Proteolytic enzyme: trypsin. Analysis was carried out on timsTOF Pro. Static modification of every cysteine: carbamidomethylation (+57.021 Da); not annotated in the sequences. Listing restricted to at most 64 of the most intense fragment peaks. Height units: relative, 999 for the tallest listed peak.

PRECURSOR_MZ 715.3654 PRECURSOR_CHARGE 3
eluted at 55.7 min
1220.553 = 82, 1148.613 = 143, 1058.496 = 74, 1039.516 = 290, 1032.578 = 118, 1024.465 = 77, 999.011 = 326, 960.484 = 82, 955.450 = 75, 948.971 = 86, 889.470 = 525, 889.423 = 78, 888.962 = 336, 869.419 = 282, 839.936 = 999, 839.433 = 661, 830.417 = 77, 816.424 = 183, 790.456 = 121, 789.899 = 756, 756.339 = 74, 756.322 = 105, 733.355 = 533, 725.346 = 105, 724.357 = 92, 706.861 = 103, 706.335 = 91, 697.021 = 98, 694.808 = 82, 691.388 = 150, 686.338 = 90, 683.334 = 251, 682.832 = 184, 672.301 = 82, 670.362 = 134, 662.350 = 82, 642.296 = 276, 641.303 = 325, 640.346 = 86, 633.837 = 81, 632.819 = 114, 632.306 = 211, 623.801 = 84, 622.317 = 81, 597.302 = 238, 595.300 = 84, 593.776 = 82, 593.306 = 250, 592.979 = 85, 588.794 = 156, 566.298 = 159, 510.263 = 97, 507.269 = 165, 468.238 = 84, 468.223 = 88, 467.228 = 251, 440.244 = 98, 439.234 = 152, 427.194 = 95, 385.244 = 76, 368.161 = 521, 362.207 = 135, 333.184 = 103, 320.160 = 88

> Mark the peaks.
y5 641.303 | y6 +D 756.322 | y7 +L 869.419 | y9 +GI 1039.516 | y10++ +H 588.794 | y11++ +S 632.306 | y12++ +T 682.832 | y13++ +T 733.355 | y14++ +L 789.899 | y15++ +V 839.433 | y16++ +V 888.962 | y16+++ 592.979 | y18++ +GY 999.011 | b3 +FGY 368.161 | b4 +V 467.228 | b5 +V 566.298 | y11-NH3++ 623.801 | y13-H2O++ 724.357 | y15-H2O++ 830.417 | a4 439.234 | int. GYV 320.160 | int. YVV 362.207 | int. TTSH 427.194 | y12++ iso1 683.334 | y15++ iso1 839.936 | y16++ iso1 889.470

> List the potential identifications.
FGYVVLTTSHGILDHEEAR
Confidence: 0.99